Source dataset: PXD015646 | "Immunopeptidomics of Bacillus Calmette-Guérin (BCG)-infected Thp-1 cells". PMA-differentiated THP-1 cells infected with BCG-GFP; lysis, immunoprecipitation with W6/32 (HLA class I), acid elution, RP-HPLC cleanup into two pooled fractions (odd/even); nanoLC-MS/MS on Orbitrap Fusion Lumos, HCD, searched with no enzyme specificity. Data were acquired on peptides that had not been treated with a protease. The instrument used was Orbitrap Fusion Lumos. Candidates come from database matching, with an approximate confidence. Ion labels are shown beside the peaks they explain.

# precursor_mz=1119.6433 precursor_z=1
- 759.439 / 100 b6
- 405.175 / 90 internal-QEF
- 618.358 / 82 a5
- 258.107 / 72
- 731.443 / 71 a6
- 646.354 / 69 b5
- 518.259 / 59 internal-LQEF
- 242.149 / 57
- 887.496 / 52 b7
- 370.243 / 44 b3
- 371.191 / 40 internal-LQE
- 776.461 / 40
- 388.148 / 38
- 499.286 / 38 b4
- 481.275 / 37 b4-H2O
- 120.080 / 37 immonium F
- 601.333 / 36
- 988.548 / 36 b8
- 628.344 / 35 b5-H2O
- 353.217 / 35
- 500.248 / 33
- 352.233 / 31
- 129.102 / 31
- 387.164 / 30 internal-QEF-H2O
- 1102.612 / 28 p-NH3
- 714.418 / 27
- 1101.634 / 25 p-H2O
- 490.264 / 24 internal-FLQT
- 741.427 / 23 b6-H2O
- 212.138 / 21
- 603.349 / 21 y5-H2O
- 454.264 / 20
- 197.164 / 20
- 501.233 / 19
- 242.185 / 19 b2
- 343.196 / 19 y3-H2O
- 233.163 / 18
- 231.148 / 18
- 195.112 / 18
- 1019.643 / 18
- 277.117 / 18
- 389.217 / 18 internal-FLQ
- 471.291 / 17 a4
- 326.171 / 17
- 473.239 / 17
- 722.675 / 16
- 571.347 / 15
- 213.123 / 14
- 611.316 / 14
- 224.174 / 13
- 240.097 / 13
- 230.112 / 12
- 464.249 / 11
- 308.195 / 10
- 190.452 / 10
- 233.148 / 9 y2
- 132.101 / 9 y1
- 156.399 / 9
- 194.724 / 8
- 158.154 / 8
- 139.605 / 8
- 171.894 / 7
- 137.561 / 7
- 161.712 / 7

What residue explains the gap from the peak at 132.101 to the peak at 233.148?
Gap 101.047: threonine (T), residue mass 101.048.

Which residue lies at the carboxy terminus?
Leucine or isoleucine, symbol L/I.

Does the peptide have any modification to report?
No modifications to list.

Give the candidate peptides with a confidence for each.
KLQEFLQTL (99%)

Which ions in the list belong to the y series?
y1 and y2.